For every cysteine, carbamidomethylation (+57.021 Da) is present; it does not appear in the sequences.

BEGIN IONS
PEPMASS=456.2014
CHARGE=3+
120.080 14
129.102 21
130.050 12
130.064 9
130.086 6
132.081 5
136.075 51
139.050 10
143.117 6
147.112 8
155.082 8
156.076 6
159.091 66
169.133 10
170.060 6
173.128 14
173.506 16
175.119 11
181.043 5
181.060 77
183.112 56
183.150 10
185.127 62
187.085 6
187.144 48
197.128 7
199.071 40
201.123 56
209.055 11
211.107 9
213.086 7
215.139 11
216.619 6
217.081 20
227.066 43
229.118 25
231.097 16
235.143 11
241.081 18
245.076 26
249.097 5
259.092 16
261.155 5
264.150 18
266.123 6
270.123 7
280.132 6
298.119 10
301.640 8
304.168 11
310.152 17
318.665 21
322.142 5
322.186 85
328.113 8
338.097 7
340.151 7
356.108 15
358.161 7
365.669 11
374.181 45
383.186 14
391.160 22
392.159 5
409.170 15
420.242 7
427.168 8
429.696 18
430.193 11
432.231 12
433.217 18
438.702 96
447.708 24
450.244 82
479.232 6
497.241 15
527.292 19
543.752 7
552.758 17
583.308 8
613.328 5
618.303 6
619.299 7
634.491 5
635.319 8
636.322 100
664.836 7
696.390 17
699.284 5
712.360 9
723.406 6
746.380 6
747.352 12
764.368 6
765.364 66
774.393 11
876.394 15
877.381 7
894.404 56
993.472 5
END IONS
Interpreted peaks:
636.322: y4
438.702: y6-H2O++
322.186: y2
450.244: y3
765.364: y5
159.091: imm W
185.127: y1
894.404: y6
201.123: int. EV-CO
374.181: y5-H2O++
227.066: b2-H2O
245.076: b2
229.118: int. EV
447.708: y6++
318.665: y4++
217.081: a2
433.217: y3-NH3
241.081: int. EE-H2O
310.152: y4-NH3++
552.758: y8-H2O++
231.097: int. EE-CO
259.092: int. EE
356.108: b3-H2O
497.241: y7++
876.394: y6-H2O
383.186: y5++
747.352: y5-H2O
432.231: y3-H2O
211.107: int. EV-H2O
877.381: y6-NH3
340.151: int. EVE-H2O
358.161: int. EVE
266.123: int. QH
618.303: y4-H2O
993.472: y7
Best candidate: EDEVEEWQHR[Label:13C(6)15N(4)], confident
PTMs: a heavy SILAC label on R10
Chemical formula: C51[13C]6H81N13[15N]4O22
Bonds covered: 8 of 9
Protein: Ezrin (EZR, P15311)
Location: 439-448
Protein's organism: Homo sapiens
Order not fixed by the main ion series: E1-D2

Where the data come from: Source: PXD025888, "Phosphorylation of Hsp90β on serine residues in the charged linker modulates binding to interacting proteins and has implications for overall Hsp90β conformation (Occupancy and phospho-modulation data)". Origin (species): Homo sapiens. MS instrument: Orbitrap Fusion.